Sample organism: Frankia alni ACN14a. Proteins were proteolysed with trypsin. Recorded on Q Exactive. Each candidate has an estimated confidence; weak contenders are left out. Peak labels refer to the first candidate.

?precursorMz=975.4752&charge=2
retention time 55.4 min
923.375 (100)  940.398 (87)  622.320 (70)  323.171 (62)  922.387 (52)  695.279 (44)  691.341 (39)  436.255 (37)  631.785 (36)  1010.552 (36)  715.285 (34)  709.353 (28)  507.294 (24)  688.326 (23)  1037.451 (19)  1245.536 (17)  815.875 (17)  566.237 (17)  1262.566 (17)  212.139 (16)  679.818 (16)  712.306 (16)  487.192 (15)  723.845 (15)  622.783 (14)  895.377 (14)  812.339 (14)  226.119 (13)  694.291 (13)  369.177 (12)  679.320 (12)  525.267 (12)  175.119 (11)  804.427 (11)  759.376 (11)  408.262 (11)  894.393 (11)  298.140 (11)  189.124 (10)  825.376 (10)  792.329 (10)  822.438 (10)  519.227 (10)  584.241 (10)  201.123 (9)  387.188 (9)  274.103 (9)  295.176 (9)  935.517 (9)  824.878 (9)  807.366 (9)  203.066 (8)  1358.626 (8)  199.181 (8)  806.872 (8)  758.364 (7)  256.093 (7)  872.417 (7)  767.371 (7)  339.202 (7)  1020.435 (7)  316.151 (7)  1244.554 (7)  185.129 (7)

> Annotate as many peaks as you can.
y2 (189.12) | y10 (1010.55) | b2 (226.12) | b6 (712.31) | b8 (940.40) | b9 (1037.45) | b9 2+ (519.23) | b11 (1262.57) | b11 2+ (631.79) | b12 2+ (688.33) | b13 2+ (723.85) | b15 2+ (824.88) | b5-NH3 (566.24) | b6-H2O (694.29) | b6-NH3 (695.28) | b7-NH3 (792.33) | b8-H2O (922.39) | b8-NH3 (923.38) | b11-H2O (1244.55) | b11-NH3 (1245.54) | b11-H2O 2+ (622.78) | b12-NH3 (1358.63) | b12-H2O 2+ (679.32) | b12-NH3 2+ (679.82) | b15-H2O 2+ (815.88) | b16-H2O 2+ (872.42) | internal-LA (185.13) | internal-SL (201.12) | internal-DS (203.07) | internal-ADS-H2O (256.09) | internal-ADS (274.10) | internal-DSL-H2O (298.14) | internal-DSL (316.15) | internal-PPQ (323.17) | internal-PQL (339.20) | internal-LADS (387.19) | internal-PPQL (436.26) | internal-HGYE (487.19) | internal-PPQLA (507.29) | internal-PQLAD (525.27) | internal-PPQLAD (622.32) | b15 2+ 13C (825.38)

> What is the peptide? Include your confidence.
QPHGYEPMPPQLADSLLG [99%]